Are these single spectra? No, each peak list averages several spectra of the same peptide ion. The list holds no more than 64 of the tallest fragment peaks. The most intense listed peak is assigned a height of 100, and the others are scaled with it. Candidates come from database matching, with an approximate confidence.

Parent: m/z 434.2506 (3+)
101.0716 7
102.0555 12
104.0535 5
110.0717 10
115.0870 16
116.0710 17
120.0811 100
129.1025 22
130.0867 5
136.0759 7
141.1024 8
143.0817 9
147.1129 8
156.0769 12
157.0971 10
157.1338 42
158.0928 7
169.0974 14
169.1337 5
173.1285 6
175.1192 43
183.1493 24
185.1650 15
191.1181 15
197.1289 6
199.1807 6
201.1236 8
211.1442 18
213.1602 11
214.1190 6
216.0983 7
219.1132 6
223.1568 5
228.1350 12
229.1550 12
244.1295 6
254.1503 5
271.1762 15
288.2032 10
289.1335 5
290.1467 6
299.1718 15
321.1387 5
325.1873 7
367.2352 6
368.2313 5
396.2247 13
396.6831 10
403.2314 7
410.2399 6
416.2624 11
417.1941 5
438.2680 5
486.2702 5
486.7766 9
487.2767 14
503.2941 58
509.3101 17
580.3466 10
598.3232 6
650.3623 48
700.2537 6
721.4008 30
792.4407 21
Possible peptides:
1. VGAAPLAAFSQIR (firm, 99%)
PTMs: none
Elemental formula: C59H97N17O16
Order not shown by the fragments: V1-G2
Assigned peaks:
- imm Q, 101.0716
- int. AA-CO, 115.0870
- imm F, 120.0811
- a2, 129.1025
- int. AP-CO, 141.1024
- int. AA, 143.0817
- b2, 157.0971
- y1-NH3, 158.0928
- int. AP, 169.0974
- y1, 175.1192
- int. PL-CO, 183.1493
- int. AF-CO, 191.1181
- int. PL, 211.1442
- int. SQ, 216.0983
- int. AF, 219.1132
- b3, 228.1350
- y2-NH3, 271.1762
- y2, 288.2032
- int. AAF, 290.1467
- b4, 299.1718
- a5, 368.2313
- b5, 396.2247
- int. LAAF, 403.2314
- y3, 416.2624
- y4-NH3, 486.2702
- y4, 503.2941
- b6, 509.3101
- b7, 580.3466
- y5, 650.3623
- y6, 721.4008
- y7, 792.4407

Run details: The sample material stems from Escherichia coli. These are HCD spectra.